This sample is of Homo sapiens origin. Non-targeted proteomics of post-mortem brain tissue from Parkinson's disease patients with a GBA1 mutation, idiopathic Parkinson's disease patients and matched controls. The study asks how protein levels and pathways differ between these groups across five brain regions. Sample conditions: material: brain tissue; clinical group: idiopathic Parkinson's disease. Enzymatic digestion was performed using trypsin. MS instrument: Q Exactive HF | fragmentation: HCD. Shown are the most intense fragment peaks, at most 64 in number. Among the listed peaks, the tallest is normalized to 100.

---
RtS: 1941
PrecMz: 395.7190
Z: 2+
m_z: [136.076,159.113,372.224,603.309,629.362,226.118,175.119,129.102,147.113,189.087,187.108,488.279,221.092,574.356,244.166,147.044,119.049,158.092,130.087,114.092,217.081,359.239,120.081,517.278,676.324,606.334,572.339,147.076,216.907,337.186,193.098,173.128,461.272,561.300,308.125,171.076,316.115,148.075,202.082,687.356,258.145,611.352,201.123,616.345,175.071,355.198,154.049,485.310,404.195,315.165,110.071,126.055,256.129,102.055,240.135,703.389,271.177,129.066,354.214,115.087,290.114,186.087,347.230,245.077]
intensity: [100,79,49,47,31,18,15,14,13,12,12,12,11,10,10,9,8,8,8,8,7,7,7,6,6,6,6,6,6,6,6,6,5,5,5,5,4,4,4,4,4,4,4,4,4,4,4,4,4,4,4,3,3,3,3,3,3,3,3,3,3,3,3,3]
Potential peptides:
- SEINSLK | 0.90
Chemical formula: C33H59N9O13 | Calculated mass: 789.4232 Da | Precursor error: +0.3 ppm | Matched intensity: 12% | Bonds covered: 5 of 6 | Order not fixed by the main ion series: S5-L6
Fragment matches:
ion	m/z
immonium E	102.06
y(1)-H2O	129.10
y(1)-NH3	130.09
y(1)	147.11
a(2)	189.09
b(2)	217.08
y(3)	347.23
y(4)	461.27
y(5)	574.36
y(6)	703.39